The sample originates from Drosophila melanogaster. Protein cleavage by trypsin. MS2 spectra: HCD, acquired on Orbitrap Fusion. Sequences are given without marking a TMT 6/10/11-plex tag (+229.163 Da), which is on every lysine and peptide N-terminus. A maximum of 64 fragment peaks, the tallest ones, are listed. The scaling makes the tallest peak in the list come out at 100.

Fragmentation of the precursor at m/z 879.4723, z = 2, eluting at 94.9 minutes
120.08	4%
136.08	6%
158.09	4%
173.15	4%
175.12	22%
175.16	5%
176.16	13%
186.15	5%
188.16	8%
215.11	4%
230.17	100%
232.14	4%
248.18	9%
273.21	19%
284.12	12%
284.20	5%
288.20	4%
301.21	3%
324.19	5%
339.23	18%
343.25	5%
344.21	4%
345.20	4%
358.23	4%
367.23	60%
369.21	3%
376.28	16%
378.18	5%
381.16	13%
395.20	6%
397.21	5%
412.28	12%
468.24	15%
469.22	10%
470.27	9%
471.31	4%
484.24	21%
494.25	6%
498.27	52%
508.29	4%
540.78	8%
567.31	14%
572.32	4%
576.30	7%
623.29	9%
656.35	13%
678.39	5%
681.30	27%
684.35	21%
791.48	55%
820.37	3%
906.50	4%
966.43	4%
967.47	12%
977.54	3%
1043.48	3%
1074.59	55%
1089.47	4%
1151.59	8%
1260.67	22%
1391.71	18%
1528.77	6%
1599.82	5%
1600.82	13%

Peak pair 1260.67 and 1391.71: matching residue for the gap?
It works out to 131.04, which fits methionine (M) (residue mass 131.04).

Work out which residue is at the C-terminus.
Arginine, R.

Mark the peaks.
230.17 → tag ion
367.23 → b1
1074.59 → y10
791.48 → y7
498.27 → b2
175.12 → y1
1260.67 → y11
684.35 → b3
484.24 → b6²⁺
1391.71 → y12
339.23 → a1
468.24 → internal-PADLA
567.31 → internal-PADLAV
656.35 → a3
967.47 → b6
284.12 → internal-PAD
470.27 → a2
540.78 → b7²⁺
1151.59 → b8
576.30 → b8²⁺
395.20 → y3
136.08 → immonium Y
284.20 → internal-LAV
397.21 → internal-PADL
378.18 → y3-NH3
678.39 → y6
508.29 → y4
906.50 → y8
232.14 → y2
158.09 → y1-NH3
215.11 → y2-NH3
977.54 → y9

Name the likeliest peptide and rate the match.
HMWPADLAVIYGR [very strong, 99%]

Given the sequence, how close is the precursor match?
Expected m/z 879.4716; deviation +0.8 ppm.